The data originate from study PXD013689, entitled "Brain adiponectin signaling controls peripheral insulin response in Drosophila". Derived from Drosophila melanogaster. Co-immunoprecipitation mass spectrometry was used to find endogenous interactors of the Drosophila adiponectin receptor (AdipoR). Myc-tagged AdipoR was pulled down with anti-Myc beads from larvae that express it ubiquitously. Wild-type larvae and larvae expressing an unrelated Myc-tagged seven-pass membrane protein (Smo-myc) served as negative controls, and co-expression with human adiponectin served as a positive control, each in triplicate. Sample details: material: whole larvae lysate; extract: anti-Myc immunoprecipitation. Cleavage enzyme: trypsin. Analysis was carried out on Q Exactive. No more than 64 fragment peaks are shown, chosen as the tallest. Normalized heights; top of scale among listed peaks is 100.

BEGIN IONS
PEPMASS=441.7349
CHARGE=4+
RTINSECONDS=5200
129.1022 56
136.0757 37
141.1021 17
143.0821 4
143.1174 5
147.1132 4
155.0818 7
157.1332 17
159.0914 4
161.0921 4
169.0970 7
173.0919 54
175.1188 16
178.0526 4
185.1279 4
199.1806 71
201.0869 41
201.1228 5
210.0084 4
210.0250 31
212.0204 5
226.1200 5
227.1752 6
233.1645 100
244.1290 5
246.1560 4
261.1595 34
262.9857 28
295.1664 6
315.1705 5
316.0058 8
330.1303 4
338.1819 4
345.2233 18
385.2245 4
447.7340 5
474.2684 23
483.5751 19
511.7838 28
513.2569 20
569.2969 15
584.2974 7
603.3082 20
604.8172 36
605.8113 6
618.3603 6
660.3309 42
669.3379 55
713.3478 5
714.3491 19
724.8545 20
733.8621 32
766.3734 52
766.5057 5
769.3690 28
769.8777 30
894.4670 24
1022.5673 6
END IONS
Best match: LIAEEADKKYEEVAR
Confidence: 99%
Elemental formula: C77H126N20O27
Calculated monoisotopic mass: 1762.9101 Da
Precursor error: +0.2 ppm
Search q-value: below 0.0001
Measured neutral mass: 1762.910 Da
What each peak is: a2 199.1806 | y11 2+ 669.3379 | int. AE-CO 173.0919 | y6 766.3734 | y11-H2O 2+ 660.3309 | int. AE 201.0869 | Imm-Y 136.0757 | y10 2+ 604.8172 | y12 2+ 733.8621 | y13 2+ M+1 769.8777 | y8 2+ 511.7838 | y13 2+ 769.3690 | y7 894.4670 | y4 474.2684 | y13 3+ 513.2569 | y12-H2O 2+ 724.8545 | y5 603.3082 | y3 345.2233 | int. IA-CO 157.1332 | y1 175.1188 | y9 2+ 569.2969 | y8 1022.5673 | b2 227.1752 | int. DK 244.1290 | y7 2+ 447.7340 | y2 246.1560 | int. IA 185.1279 | int. AEE 330.1303